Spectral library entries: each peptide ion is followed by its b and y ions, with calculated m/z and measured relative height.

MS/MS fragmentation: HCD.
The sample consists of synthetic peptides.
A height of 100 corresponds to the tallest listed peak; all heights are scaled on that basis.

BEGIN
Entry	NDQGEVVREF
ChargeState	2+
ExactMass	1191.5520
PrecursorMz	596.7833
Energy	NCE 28
  Ion m/z  Relative annotation
-----------------------------
 1078.516         4        y9
 1027.480         3        b9
  963.489        27        y8
  835.431       100        y7
  778.409        19        y6
  742.337         1        b7
  649.367        49        y5
  643.268         5        b6
  550.298        56        y4
  544.200         9        b5
  539.762         3      y9++
  514.244         5      b9++
  482.248        15      y8++
  451.230        60        y3
  415.157        10        b4
  358.136        39        b3
  230.077        45        b2
  166.086        14        y1
END

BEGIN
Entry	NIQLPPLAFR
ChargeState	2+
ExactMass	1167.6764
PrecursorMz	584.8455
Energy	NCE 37
  Ion m/z  Relative annotation
-----------------------------
  941.557        28        y8
  813.498        24        y7
  700.414       100        y6
  603.361        14        y5
  506.309         2        y4
  469.277         2        b4
  393.224         3        y3
  356.193        24        b3
  350.711        15      y6++
  322.187         2        y2
  302.184         4      y5++
  228.134        19        b2
  175.119         7        y1
END

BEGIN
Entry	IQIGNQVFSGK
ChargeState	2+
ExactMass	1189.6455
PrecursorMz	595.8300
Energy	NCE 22
  Ion m/z  Relative annotation
-----------------------------
 1077.569         2       y10
  949.510       100        y9
  900.494         2        b8
  836.426        47        y8
  753.425         3        b7
  665.362         3        y6
  654.357         1        b6
  539.288        17     y10++
  537.303         4        y5
  475.259         6      y9++
  438.235        10        y4
  412.255         2        b4
  355.234        17        b3
  291.166         9        y3
  242.150        96        b2
  204.134         4        y2
  147.113         1        y1
END

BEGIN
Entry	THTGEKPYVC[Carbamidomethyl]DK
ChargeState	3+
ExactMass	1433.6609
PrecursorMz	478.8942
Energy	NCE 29
  Ion m/z  Relative annotation
-----------------------------
  781.355        78        y6
  684.302        28        y5
  654.321        10        b6
  598.784        80     y10++
  548.261        17      y9++
  526.226        20        b5
  521.239        31        y4
  457.722         5      b8++
  455.229         6      y7++
  422.170        27        y3
  391.181        59      y6++
  340.162        14        b3
  261.123         9      y4++
  239.114       100        b2
  147.113        23        y1
END

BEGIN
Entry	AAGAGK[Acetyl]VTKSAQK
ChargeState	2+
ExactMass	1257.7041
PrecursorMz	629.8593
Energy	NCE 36
  Ion m/z  Relative annotation
-----------------------------
 1116.637        23       y11
 1112.606         4       b12
 1059.616         8       y10
  988.579        74        y9
  984.547        10       b11
  931.557        20        y8
  913.510        13       b10
  826.478         2        b9
  761.452        90        y7
  698.383         3        b8
  662.383        93        y6
  597.336        12        b7
  594.341        25     y12++
  561.336        31        y5
  558.822        59     y11++
  530.311        21     y10++
  498.267        24        b6
  494.793        46      y9++
  466.282        17      y8++
  457.259         4     b10++
  433.241        46        y4
  346.208        17        y3
  328.162         8        b5
  299.171        23      b7++
  275.171        18        y2
  271.140        18        b4
  200.103       100        b3
  147.113        33        y1
  143.081        35        b2
END

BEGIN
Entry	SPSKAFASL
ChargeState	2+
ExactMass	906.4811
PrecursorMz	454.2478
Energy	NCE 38
  Ion m/z  Relative annotation
-----------------------------
  723.404        10        y7
  689.362        10        b7
  636.372         4        y6
  618.325        13        b6
  471.256        17        b5
  400.219        10        b4
  345.184         6      b7++
  272.124         9        b3
  219.134        72        y2
  185.092        48        b2
  132.102       100        y1
END

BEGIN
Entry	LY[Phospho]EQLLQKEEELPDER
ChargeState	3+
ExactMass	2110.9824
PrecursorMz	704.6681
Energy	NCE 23
  Ion m/z  Relative annotation
-----------------------------
 1016.453        16        y8
  999.956        38     y15++
  968.449        22        b7
  904.921        18     b14++
  887.411        31        y7
  878.442        77     y14++
  840.390        21        b6
  813.920        29     y13++
  798.881        48     b12++
  758.368        34        y6
  749.891        36     y12++
  742.339        81     b11++
  727.306        29        b5
  693.349        66     y11++
  677.818        34     b10++
  636.807        37     y10++
  629.325        27        y5
  614.222        28        b4
  613.297        37      b9++
  572.778        44      y9++
  516.241       100        y4
  486.164        14        b3
  357.121        41        b2
  304.162        75        y2
  258.624         5      y4++
  175.119         7        y1
END

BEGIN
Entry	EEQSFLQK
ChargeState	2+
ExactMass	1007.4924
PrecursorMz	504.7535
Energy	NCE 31
  Ion m/z  Relative annotation
-----------------------------
  879.457         5        y7
  750.414        39        y6
  622.356       100        y5
  535.324        38        y4
  474.183         3        b4
  388.255        52        y3
  375.711         4      y6++
  275.171        41        y2
  268.166         2      y4++
  259.092        11        b2
  147.113        39        y1
END

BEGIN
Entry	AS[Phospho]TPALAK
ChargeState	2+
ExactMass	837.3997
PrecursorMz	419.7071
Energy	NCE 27
  Ion m/z  Relative annotation
-----------------------------
  767.370         3        y7
  600.372        14        y6
  499.324       100        y5
  402.271         9        y4
  331.234        11        y3
  300.689         2      y6++
  250.166        55      y5++
  239.043         5        b2
  218.150        12        y2
  147.113        11        y1
END

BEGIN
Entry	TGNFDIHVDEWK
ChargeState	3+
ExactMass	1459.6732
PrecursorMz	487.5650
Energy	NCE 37
  Ion m/z  Relative annotation
-----------------------------
 1188.568         2        y9
 1041.500        18        y8
  926.473        17        y7
  813.389        69        y6
  676.330        70        y5
  651.809         2     y10++
  594.788        10      y9++
  577.262        66        y4
  535.215         2        b5
  521.254        12      y8++
  463.740        18      y7++
  462.235        22        y3
  420.188         2        b4
  407.198        59      y6++
  333.192       100        y2
  273.119        11        b3
  159.076        60        b2
  147.113        64        y1
END

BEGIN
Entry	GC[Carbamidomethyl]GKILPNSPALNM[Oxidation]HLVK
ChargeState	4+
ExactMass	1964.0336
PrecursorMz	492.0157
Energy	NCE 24
  Ion m/z  Relative annotation
-----------------------------
 1038.576         5        y9
  941.524         3        y8
  927.472         6        b9
  870.487         5        y7
  840.440        11        b8
  781.940         4     y14++
  757.403         9        y6
  726.397         2        b7
  725.398         7     y13++
  668.856        57     y12++
  643.360         3        y5
  629.344        53        b6
  620.329        16     y11++
  583.334        46    y16+++
  563.308        33     y10++
  519.792       100      y9++
  516.260        29        b5
  496.324         3        y4
  471.266         9      y8++
  464.239        12      b9++
  446.240        52    y12+++
  435.747         5      y7++
  420.723        11      b8++
  403.176         4        b4
  379.205         1      y6++
  375.874         7    y10+++
  363.702        11      b7++
  359.265         2        y3
  346.864        26     y9+++
  315.176         9      b6++
  246.181         6        y2
  218.059        13        b2
  147.113         6        y1
END